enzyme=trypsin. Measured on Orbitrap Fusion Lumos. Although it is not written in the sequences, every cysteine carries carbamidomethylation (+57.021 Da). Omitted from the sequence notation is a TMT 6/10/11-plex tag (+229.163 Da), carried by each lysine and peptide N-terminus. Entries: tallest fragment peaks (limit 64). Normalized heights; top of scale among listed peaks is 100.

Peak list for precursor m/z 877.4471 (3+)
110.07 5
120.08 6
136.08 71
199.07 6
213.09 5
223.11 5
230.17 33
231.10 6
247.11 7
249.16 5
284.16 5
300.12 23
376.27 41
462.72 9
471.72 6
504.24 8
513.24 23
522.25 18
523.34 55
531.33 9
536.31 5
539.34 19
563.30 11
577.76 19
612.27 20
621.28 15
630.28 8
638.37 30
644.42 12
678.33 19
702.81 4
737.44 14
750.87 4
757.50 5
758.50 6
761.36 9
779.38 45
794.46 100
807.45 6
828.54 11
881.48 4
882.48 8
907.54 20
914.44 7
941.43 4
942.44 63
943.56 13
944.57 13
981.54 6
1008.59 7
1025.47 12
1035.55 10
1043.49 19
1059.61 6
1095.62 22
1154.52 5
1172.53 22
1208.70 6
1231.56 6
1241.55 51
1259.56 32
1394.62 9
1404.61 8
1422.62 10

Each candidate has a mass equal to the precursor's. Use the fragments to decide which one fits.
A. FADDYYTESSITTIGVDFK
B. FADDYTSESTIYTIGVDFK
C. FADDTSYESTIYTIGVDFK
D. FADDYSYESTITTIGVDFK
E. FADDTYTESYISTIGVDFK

FADDTYTESYISTIGVDFK, labeled E. Match counts for b and y ions: 9 for A, 10 for B, 10 for C, 9 for D and 17 for E.

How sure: very strong
Fragment matches: 120.08: imm(F); 136.08: imm(Y); 213.09: int. TE-H2O; 230.17: intact tag; 231.10: int. TE; 376.27: y1; 523.34: y2; 563.30: b3; 638.37: y3; 678.33: b4; 737.44: y4; 761.36: b5-H2O; 779.38: b5; 794.46: y5; 907.54: y6; 914.44: a6; 942.44: b6; 1008.59: y7; 1025.47: b7-H2O; 1043.49: b7; 1095.62: y8; 1154.52: b8-H2O; 1172.53: b8; 1208.70: y9; 1231.56: a9; 1241.55: b9-H2O; 1259.56: b9; 1394.62: a10; 1404.61: b10-H2O; 1422.62: b10